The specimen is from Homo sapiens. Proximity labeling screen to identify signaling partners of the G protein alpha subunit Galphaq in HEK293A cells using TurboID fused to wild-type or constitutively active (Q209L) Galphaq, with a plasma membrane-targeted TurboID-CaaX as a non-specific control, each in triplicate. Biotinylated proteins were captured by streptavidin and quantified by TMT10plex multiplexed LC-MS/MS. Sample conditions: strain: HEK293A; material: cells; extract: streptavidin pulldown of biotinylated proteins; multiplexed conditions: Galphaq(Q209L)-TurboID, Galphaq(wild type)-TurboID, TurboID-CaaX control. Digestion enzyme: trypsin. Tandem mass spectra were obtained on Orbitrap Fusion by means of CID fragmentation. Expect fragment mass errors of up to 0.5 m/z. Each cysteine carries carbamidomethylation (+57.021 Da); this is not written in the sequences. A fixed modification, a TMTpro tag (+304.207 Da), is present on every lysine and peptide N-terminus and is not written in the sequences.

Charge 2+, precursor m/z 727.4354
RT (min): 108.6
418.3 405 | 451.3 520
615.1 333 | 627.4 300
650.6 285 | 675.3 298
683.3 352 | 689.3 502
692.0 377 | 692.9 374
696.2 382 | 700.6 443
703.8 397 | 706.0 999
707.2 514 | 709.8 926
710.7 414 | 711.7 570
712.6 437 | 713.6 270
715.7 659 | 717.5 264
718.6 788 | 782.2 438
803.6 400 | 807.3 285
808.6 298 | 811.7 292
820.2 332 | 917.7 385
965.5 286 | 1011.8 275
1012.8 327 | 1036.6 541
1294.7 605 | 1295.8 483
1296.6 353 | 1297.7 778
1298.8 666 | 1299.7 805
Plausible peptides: {"LAWQAEK": 0.90}
Modified residues: only the fixed ones | Formula: C55[13C]14H110N12[15N]4O17 | Calculated monoisotopic mass: 1452.8586 Da | Bond coverage: 5 of 6 | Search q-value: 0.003 | Source protein: Leucine zipper putative tumor suppressor 2 (LZTS2, Q9BRK4) | Protein's organism: Homo sapiens | Measured neutral mass: 1452.856 Da | Order not shown by the fragments: A5-E6
Ion assignments: 451.3 y1, 965.5 y5, 1036.6 y6, 418.3 b1, 675.3 b3, 803.6 b4, 718.6 precursor-H2O++